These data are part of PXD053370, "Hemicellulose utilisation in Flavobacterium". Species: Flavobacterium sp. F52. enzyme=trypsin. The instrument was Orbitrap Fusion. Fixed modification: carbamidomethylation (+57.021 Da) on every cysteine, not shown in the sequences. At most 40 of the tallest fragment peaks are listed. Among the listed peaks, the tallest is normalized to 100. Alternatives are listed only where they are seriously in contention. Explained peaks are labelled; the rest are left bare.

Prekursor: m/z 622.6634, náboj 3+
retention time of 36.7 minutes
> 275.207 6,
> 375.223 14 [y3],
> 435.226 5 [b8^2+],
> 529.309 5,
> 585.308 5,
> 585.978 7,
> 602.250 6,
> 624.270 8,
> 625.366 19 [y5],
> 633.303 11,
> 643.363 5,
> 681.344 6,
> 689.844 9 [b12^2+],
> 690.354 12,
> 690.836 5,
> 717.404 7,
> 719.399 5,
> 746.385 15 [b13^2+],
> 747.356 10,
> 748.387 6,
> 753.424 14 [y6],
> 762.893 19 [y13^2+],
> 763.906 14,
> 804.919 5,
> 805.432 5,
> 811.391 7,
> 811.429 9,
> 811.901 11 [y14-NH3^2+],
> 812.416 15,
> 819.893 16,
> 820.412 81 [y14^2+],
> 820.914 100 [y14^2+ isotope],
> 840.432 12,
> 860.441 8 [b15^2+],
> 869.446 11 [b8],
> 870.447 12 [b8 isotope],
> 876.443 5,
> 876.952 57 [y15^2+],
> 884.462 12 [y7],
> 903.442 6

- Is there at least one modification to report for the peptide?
  No, none to report.

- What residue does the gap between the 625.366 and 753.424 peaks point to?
  Gap: 128.058 | Match: glutamine (Q) | Residue mass: 128.059

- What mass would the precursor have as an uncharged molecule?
  1864.968 Da, the result of (m/z minus 1.00728) times 3.

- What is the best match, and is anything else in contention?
  ILDADRNALMQHLLDK
Confidence in the match: high, 99%

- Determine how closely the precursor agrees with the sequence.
  Computed m/z 622.6682, giving -7.8 ppm error.

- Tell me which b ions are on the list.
  b8, b12, b13 and b15.

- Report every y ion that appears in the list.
  y3, y5, y6, y7, y13, y14 and y15.

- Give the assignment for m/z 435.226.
  The peak at m/z 435.226 belongs to b8^2+, i.e. the first 8 residues (ILDADRNA), charge 2+.